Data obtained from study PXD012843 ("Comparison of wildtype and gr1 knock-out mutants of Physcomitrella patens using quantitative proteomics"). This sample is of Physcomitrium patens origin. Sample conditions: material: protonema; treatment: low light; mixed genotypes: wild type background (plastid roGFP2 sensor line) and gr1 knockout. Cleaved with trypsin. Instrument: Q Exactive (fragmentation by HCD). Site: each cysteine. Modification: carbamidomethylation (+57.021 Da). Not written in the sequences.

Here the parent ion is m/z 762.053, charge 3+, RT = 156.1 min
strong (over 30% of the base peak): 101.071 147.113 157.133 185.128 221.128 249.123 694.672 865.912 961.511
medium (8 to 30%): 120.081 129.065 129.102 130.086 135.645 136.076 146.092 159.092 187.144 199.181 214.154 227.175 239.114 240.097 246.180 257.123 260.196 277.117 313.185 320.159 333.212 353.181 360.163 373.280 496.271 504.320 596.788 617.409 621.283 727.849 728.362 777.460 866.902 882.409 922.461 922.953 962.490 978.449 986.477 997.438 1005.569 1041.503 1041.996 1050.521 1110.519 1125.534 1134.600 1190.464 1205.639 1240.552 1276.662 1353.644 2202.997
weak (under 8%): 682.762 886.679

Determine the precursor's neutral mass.
2283.137 Da, calculated as (m/z − 1.00728) × 3.

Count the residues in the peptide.
The peptide is 19 residues long.

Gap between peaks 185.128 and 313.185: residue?
A residue mass of 128.059, that of glutamine (Q), matches the observed gap of 128.057.

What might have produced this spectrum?
AIQQIFETLDKDEQEYSVK
Confidence in the match: secure
Competing matches: none found

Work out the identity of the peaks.
157.133 [a_2] | 865.912 [y_14(2+)] | 147.113 [y_1] | 101.071 [imm(Q)] | 185.128 [b_2] | 257.123 [int. QQ] | 727.849 [y_12(2+)] | 129.102 [y_1-H2O] | 120.081 [imm(F)] | 1041.996 [y_17-NH3(2+)] | 986.477 [y_16(2+)] | 313.185 [b_3] | 1050.521 [y_17(2+)] | 277.117 [int. FE] | 882.409 [y_7] | 1041.503 [y_17-H2O(2+)] | 246.180 [y_2] | 922.461 [y_15(2+)] | 1240.552 [y_10] | 1125.534 [y_9] | 130.086 [y_1-NH3] | 1353.644 [y_11] | 997.438 [y_8] | 136.076 [imm(Y)] | 333.212 [y_3] | 496.271 [y_4]
Probable co-eluting peptide: TFAAEEVSSMVLIK, charge 2, m/z 762.91; its peaks: 249.123 [b_2] | 260.196 [y_2] | 320.159 [b_3] | 373.280 [y_3] | 1134.600 [y_10] | 1205.639 [y_11]